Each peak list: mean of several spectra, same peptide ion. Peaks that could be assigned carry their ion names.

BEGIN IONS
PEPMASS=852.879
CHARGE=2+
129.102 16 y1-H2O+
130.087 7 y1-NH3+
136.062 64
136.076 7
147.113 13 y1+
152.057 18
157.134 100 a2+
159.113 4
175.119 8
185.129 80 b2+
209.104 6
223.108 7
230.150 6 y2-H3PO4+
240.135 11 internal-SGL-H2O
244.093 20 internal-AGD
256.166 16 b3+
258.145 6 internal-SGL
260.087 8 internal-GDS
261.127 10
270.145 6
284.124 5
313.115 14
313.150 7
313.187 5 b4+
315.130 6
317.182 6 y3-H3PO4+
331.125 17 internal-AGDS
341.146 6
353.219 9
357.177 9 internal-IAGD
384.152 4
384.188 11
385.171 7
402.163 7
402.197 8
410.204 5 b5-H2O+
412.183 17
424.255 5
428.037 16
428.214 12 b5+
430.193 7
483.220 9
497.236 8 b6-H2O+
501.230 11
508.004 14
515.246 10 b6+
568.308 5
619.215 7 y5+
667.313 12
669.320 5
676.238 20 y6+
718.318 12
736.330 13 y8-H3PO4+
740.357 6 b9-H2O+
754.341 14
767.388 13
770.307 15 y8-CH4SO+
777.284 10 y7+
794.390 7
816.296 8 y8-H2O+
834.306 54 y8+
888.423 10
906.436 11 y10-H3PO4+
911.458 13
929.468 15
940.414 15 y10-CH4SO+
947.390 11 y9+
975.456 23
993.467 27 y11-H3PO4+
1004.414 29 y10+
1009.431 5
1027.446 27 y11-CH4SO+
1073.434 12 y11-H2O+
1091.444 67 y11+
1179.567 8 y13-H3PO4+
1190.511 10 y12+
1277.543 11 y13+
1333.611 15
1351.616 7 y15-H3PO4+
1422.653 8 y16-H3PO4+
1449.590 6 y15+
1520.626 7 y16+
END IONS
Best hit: AIAGDSVSGLGTGGM(+15.99)ST(+79.97)K
P(correct): 0.50
Runners-up: AIAGDSVSGLGTGGM(+15.99)S(+79.97)TK 0.45
Too few site-determining ions to place the modification firmly.
Source protein: Glutamate 5-kinase (proB, P0A7B5); Position in protein: 200-217; Organism: Escherichia coli

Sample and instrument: Sampled organism(s): Escherichia coli. Spectra were acquired by HCD fragmentation.